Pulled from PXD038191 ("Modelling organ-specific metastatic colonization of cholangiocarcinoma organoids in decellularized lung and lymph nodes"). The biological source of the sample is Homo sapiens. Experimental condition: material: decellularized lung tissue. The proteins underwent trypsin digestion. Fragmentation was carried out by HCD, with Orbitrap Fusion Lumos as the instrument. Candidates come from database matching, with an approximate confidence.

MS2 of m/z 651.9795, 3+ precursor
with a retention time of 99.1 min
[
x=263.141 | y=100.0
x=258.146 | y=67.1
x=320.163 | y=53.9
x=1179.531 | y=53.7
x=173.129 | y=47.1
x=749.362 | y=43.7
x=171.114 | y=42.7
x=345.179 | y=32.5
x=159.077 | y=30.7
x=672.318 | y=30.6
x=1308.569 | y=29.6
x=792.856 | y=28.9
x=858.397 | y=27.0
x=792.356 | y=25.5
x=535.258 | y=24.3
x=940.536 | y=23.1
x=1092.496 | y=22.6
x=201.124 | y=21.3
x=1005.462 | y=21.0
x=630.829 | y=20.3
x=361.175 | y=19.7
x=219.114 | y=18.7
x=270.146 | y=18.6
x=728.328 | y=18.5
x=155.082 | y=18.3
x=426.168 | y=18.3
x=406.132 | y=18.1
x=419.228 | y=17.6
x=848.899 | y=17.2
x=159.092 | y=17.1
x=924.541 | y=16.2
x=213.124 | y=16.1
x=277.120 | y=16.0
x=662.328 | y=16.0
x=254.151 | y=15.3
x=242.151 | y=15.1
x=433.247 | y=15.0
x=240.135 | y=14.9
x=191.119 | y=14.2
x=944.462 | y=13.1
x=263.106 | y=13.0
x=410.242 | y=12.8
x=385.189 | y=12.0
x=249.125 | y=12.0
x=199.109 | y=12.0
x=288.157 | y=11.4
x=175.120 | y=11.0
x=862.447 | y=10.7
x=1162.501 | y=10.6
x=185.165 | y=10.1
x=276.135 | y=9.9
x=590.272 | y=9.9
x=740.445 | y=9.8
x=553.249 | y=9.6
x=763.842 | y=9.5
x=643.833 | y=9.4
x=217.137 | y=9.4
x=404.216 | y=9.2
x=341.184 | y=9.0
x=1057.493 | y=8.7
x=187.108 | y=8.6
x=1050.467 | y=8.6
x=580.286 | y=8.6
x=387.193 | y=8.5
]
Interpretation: TGVLGAFESSFWHMQEK 0.99
Elemental formula: C89H128N22O26S; Monoisotopic mass: 1952.9091 Da; Backbone bonds with an ion: 13 of 16; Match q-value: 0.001; Source protein: Laminin subunit beta-2 (LAMB2, P55268); Position in protein: 1221-1237; Termini: one end was not made by the enzyme; Order not shown by the fragments: T1-G2, Q15-K17
Marked peaks:
[
x=263.141 | y=100.0 | ion=unknown
x=258.146 | y=67.1 | ion=b3
x=320.163 | y=53.9 | ion=unknown
x=1179.531 | y=53.7 | ion=y9
x=173.129 | y=47.1 | ion=unknown
x=749.362 | y=43.7 | ion=unknown
x=171.114 | y=42.7 | ion=unknown
x=345.179 | y=32.5 | ion=unknown
x=159.077 | y=30.7 | ion=b2
x=672.318 | y=30.6 | ion=y5
x=1308.569 | y=29.6 | ion=y10
x=792.856 | y=28.9 | ion=y13 2+ isotope
x=858.397 | y=27.0 | ion=y6
x=792.356 | y=25.5 | ion=y13 2+
x=535.258 | y=24.3 | ion=y4
x=940.536 | y=23.1 | ion=unknown
x=1092.496 | y=22.6 | ion=y8
x=201.124 | y=21.3 | ion=unknown
x=1005.462 | y=21.0 | ion=y7
x=630.829 | y=20.3 | ion=unknown
x=361.175 | y=19.7 | ion=unknown
x=219.114 | y=18.7 | ion=unknown
x=270.146 | y=18.6 | ion=unknown
x=728.328 | y=18.5 | ion=y11 2+
x=155.082 | y=18.3 | ion=unknown
x=426.168 | y=18.3 | ion=unknown
x=406.132 | y=18.1 | ion=unknown
x=419.228 | y=17.6 | ion=unknown
x=848.899 | y=17.2 | ion=y14 2+
x=159.092 | y=17.1 | ion=immonium W
x=924.541 | y=16.2 | ion=unknown
x=213.124 | y=16.1 | ion=unknown
x=277.120 | y=16.0 | ion=unknown
x=662.328 | y=16.0 | ion=unknown
x=254.151 | y=15.3 | ion=unknown
x=242.151 | y=15.1 | ion=int LGA
x=433.247 | y=15.0 | ion=unknown
x=240.135 | y=14.9 | ion=b3-H2O
x=191.119 | y=14.2 | ion=unknown
x=944.462 | y=13.1 | ion=unknown
x=263.106 | y=13.0 | ion=unknown
x=410.242 | y=12.8 | ion=b5-H2O
x=385.189 | y=12.0 | ion=unknown
x=249.125 | y=12.0 | ion=unknown
x=199.109 | y=12.0 | ion=unknown
x=288.157 | y=11.4 | ion=unknown
x=175.120 | y=11.0 | ion=unknown
x=862.447 | y=10.7 | ion=unknown
x=1162.501 | y=10.6 | ion=y9-NH3
x=185.165 | y=10.1 | ion=unknown
x=276.135 | y=9.9 | ion=int GAF
x=590.272 | y=9.9 | ion=y9 2+
x=740.445 | y=9.8 | ion=unknown
x=553.249 | y=9.6 | ion=unknown
x=763.842 | y=9.5 | ion=y12 2+
x=643.833 | y=9.4 | ion=unknown
x=217.137 | y=9.4 | ion=unknown
x=404.216 | y=9.2 | ion=y3
x=341.184 | y=9.0 | ion=unknown
x=1057.493 | y=8.7 | ion=unknown
x=187.108 | y=8.6 | ion=unknown
x=1050.467 | y=8.6 | ion=unknown
x=580.286 | y=8.6 | ion=unknown
x=387.193 | y=8.5 | ion=y3-NH3
]